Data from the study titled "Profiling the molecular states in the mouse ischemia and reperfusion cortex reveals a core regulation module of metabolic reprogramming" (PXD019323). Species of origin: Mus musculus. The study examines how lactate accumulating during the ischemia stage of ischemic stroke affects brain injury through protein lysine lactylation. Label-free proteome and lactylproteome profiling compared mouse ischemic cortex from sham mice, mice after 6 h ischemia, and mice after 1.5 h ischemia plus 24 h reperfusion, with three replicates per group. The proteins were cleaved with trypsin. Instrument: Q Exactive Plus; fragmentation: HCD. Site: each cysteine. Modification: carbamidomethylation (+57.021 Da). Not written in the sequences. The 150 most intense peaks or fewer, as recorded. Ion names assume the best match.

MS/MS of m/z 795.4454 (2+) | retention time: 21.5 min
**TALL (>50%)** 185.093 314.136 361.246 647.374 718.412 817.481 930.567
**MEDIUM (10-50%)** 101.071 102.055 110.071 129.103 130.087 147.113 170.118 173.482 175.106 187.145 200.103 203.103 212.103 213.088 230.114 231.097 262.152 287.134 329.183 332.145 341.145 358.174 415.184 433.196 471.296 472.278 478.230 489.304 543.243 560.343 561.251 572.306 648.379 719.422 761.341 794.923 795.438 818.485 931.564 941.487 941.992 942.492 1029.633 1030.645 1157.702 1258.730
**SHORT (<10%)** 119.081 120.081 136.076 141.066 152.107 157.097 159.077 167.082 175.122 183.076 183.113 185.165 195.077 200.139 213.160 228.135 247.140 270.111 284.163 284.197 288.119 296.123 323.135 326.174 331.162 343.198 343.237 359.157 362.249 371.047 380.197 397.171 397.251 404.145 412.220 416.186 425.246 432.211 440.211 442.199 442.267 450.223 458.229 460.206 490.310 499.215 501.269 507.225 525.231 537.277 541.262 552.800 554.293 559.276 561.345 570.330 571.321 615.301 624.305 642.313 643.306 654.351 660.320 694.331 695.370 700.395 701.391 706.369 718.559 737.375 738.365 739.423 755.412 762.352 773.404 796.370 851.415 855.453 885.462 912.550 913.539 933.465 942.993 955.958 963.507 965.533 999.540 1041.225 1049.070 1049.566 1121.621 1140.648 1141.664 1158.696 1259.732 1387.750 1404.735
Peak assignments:
147.113: y1
361.246: y2
489.304: y3
560.343: y4
647.374: y5
718.412: y6
817.481: y7
930.567: y8
1029.633: y9
1157.702: y10
1258.730: y11
203.103: b2
332.145: b3
433.196: b4
561.251: b5
660.320: b6
773.404: b7
129.103: y1-H2O
130.087: y1-NH3
343.237: y2-H2O
471.296: y3-H2O
472.278: y3-NH3
700.395: y6-H2O
912.550: y8-H2O
913.539: y8-NH3
185.093: b2-H2O
314.136: b3-H2O
415.184: b4-H2O
543.243: b5-H2O
642.313: b6-H2O
855.453: b8-NH3
175.106: a2
795.438: prec++
141.066: int AS-H2O
159.077: int AS
185.165: int VL-CO
200.103: int AQ
200.139: int QV-CO
212.103: int TQ-H2O
213.088: int TE-H2O
213.160: int VL
228.135: int QV
230.114: int TQ
231.097: int TE
284.197: int LVA
287.134: int SAQ
329.183: int TQV
341.145: int ETQ-H2O
343.198: int QK(hib)
358.174: int ASAQ
359.157: int ETQ
442.267: int TQVL
458.229: int ETQV
460.206: int TETQ
501.269: int SAQK(hib)
101.071: imm. Q
102.055: imm. E
362.249: y2 iso1
416.186: b4-H2O iso1
490.310: y3 iso1
561.345: y4 iso1
648.379: y5 iso1
818.485: y7 iso1
931.564: y8 iso1
1030.645: y9 iso1
1158.696: y10 iso1
1259.732: y11 iso1
Likeliest peptide: TTETQVLVASAQK(hib)K, probability 90%
Mods: hydroxyisobutyrylation on K13
Share of listed intensity explained: 69%
Protein match: Histidine--tRNA ligase, cytoplasmic (Hars1, Q61035)
Order not shown by the fragments: none